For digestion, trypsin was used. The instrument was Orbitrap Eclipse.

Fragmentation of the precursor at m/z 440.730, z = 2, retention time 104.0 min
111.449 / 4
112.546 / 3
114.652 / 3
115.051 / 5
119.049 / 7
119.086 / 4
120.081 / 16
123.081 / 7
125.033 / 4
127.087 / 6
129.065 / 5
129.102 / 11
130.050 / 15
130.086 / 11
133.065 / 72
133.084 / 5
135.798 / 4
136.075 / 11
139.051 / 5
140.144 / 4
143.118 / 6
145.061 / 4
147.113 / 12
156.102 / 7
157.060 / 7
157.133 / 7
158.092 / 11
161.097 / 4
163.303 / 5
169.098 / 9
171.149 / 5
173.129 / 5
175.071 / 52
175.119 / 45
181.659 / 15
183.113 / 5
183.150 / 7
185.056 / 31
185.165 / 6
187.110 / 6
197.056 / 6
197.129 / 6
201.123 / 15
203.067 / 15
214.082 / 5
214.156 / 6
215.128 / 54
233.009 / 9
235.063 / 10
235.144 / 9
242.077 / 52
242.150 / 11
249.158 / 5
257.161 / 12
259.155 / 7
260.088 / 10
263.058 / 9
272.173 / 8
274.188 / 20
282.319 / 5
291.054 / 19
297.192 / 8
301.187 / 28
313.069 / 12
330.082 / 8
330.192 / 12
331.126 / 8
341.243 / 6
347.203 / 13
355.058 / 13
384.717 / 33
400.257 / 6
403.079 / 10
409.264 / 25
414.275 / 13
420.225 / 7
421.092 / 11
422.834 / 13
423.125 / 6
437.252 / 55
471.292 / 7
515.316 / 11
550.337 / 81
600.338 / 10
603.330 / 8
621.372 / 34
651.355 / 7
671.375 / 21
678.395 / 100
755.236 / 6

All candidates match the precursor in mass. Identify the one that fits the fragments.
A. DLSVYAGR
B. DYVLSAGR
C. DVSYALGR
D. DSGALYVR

The answer is D, DSGALYVR. A count of matched b and y ions gives 1 for A, 1 for B, 1 for C and 9 for D.

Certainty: firm, 99%
What each peak is: 175.119: y1 | 274.188: y2 | 437.252: y3 | 550.337: y4 | 621.372: y5 | 678.395: y6 | 203.067: b2 | 260.088: b3 | 331.126: b4 | 158.092: y1-NH3 | 257.161: y2-NH3 | 420.225: y3-NH3 | 185.056: b2-H2O | 242.077: b3-H2O | 175.071: a2 | 129.065: internal GA | 145.061: internal SG | 242.150: internal GAL | 136.075: imm Y
Looks chimeric with: LPAEGPAVK/2 at m/z 441.26, with 147.113: y1 | 414.275: y4 | 471.292: y5 | 600.338: y6 | 671.375: y7